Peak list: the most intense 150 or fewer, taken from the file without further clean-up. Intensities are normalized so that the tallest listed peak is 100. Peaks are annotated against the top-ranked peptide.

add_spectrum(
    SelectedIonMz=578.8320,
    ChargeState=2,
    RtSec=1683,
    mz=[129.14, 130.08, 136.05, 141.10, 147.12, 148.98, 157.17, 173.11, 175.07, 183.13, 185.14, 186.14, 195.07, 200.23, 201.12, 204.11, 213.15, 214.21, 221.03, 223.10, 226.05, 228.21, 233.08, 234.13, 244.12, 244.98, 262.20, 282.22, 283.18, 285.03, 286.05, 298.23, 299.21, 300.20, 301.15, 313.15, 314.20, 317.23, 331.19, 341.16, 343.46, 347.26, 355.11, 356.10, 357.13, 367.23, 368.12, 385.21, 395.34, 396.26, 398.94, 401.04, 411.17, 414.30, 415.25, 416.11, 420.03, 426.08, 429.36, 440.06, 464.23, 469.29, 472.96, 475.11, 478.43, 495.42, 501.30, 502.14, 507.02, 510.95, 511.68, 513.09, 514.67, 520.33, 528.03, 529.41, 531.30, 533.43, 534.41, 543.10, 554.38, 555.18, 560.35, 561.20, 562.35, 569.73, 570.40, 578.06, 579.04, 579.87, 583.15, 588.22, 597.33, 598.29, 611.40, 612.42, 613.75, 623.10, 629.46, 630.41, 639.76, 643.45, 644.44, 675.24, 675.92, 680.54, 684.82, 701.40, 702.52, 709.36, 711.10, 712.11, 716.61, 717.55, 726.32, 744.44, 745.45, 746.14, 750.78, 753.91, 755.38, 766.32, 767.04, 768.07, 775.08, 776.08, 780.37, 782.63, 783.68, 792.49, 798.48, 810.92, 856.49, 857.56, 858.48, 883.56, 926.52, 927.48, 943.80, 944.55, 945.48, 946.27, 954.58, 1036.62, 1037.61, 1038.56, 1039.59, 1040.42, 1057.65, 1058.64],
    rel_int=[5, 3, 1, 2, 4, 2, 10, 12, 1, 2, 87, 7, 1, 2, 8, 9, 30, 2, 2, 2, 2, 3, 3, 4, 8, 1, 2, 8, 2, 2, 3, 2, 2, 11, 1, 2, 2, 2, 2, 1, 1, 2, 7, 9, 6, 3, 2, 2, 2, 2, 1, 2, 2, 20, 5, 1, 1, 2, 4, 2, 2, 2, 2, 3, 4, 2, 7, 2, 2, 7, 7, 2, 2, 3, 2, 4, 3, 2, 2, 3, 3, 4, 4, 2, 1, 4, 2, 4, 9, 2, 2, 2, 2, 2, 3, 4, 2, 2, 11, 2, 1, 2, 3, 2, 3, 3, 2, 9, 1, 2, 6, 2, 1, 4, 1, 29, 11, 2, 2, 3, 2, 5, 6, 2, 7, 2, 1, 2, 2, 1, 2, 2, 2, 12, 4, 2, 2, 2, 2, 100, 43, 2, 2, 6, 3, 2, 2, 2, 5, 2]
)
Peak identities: 129.14 -> y1-H2O, 147.12 -> y1, 185.14 -> a2, 204.11 -> y2, 213.15 -> b2, 282.22 -> b3-H2O, 300.20 -> b3, 317.23 -> y3, 414.30 -> y4, 415.25 -> y4 isotope, 501.30 -> y5, 502.14 -> y5 isotope, 611.40 -> y6-H2O, 612.42 -> y6-NH3, 629.46 -> y6, 630.41 -> y6 isotope, 744.44 -> y7, 745.45 -> y7 isotope, 857.56 -> y8, 858.48 -> y8 isotope, 926.52 -> y9-H2O, 944.55 -> y9, 945.48 -> y9 isotope, 1057.65 -> y10, 1058.64 -> y10 isotope
Top candidate: VISIDQSPIGK
Probability correct: 0.99
Mods: none; Intensity explained: 54%; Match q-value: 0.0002; From protein: UvrABC system protein A (uvrA, B8I431); Order not fixed by the main ion series: none

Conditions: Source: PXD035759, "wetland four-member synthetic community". Recorded for this sample: organism: Ruminiclostridium cellulolyticum + Desulfovibrio vulgaris + Methanospirillum hungatei + Methanosaeta concilii; strain: H10 + Hildenborough + JF-1 + GP6; material: cells (quad-culture cell pellet); medium: modified VM medium with 10 g/L cellulose. Digestion: trypsin. Tandem mass spectra were obtained on LTQ Orbitrap Elite by means of HCD fragmentation. Fragment m/z values are accurate only to about 0.5.